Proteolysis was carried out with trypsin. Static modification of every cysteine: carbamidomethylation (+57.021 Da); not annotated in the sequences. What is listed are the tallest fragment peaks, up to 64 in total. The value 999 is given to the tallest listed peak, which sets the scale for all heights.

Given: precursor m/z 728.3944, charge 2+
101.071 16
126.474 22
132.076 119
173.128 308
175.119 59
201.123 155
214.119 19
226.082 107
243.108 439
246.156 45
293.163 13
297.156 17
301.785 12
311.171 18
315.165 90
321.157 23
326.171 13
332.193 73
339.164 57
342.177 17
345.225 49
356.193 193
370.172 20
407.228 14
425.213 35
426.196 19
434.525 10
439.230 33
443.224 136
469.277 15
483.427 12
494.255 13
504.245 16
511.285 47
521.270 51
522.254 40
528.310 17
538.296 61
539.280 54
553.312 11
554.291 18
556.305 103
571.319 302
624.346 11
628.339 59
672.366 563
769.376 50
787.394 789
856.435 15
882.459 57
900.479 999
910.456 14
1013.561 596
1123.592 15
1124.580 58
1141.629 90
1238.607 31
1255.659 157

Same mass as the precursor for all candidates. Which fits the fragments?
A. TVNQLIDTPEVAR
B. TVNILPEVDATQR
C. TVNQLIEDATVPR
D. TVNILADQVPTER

Option: A; peptide: TVNQLIDTPEVAR.

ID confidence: 99%
Fragment matches:
900.48 → y8
787.39 → y7
1013.56 → y9
672.37 → y6
243.11 → int. NQ
173.13 → a2
571.32 → y5
356.19 → int. NQL
1255.66 → y11
201.12 → b2
443.22 → b4
556.31 → b5
1141.63 → y10
315.17 → b3
538.30 → b5-H2O
628.34 → y11++
175.12 → y1
882.46 → y8-H2O
539.28 → b5-NH3
769.38 → y7-H2O
345.23 → y3
246.16 → y2
425.21 → b4-H2O
214.12 → int. VN
426.20 → b4-NH3
554.29 → y5-NH3
528.31 → a5
342.18 → int. VNQ
297.16 → b3-H2O
101.07 → imm Q
469.28 → int. NQLI
326.17 → int. PEV
553.31 → y5-H2O